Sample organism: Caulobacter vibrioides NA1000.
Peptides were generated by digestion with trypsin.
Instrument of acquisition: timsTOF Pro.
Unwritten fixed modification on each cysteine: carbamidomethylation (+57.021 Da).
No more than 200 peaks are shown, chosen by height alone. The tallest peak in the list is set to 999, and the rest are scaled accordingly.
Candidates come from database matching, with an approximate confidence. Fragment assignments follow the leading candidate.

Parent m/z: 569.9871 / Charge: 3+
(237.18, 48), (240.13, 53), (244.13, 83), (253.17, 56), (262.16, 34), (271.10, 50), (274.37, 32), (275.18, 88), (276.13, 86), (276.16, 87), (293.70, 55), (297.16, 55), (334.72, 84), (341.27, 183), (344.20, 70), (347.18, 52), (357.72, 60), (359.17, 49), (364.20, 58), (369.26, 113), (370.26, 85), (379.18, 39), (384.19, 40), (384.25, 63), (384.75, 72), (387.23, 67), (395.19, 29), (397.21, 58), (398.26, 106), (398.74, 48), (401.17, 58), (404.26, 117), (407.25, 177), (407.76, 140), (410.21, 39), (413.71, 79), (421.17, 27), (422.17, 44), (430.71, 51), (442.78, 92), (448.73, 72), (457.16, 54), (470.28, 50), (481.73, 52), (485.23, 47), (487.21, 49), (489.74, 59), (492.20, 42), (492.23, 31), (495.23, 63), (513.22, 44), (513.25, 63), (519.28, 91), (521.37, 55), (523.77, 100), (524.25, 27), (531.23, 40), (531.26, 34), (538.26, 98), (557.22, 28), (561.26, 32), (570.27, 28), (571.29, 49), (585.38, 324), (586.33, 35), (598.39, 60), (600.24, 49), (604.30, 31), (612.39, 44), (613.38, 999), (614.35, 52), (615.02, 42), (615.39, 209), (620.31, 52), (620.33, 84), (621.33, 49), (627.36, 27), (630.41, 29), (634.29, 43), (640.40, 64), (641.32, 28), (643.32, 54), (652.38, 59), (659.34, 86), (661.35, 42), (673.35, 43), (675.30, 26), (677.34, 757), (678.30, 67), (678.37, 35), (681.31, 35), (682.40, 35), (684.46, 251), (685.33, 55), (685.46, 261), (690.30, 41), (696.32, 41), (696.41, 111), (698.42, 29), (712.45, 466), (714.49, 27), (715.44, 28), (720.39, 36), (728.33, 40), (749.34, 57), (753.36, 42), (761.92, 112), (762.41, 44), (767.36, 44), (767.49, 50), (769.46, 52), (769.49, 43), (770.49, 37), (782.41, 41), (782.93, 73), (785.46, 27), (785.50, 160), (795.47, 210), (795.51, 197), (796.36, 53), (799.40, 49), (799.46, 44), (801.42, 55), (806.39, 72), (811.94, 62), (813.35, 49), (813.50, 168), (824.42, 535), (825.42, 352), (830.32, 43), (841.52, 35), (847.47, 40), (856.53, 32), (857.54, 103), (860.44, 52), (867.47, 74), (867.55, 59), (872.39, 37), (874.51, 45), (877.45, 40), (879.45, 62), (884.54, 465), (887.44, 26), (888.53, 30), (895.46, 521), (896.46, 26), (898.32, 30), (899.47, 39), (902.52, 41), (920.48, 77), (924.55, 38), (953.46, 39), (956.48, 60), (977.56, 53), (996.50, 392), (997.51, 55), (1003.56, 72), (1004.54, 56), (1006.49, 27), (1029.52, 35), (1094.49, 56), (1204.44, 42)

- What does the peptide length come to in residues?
  15 residues in total.

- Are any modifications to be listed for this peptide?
  No, none.

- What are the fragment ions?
  y2+ +EK 276.16 | y3+ +K 404.26 | y4+ +D 519.28 | y5+ +T 620.33 | y6+ +G 677.34 | y7+ +F 824.42 | y8+ +A 895.46 | y9+ +T 996.50 | b3+ +LRV 369.26 | b5+ +PF 613.38 | b6+ +V 712.45 | b7+ +T 813.50 | b7++ 407.25 | b8+ +A 884.54 | b8++ 442.78 | y3-NH3+ 387.23 | y6-H2O+ 659.34 | y7-H2O+ 806.39 | y8-H2O+ 877.45 | y9-H2O++ 489.74 | y12-H2O++ 661.35 | b2-NH3+ 253.17 | b7-H2O+ 795.47 | b7-NH3++ 398.74 | b11-H2O++ 586.33 | a3+ 341.27 | a6+ 684.46 | int(VPF) 344.20 | y5+ 13C 621.33 | y7+ 13C 825.42 | y8+ 13C 896.46

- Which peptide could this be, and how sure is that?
  - LRVPFVTAFGTDKEK (high, 99%)

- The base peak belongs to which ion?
  The m/z 613.38 peak is b5+, meaning the first 5 residues (LRVPF), charge 1+.

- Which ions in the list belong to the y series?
  y2, y3, y4, y5, y6, y7, y8 and y9.

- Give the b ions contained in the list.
  b3, b5, b6, b7 and b8.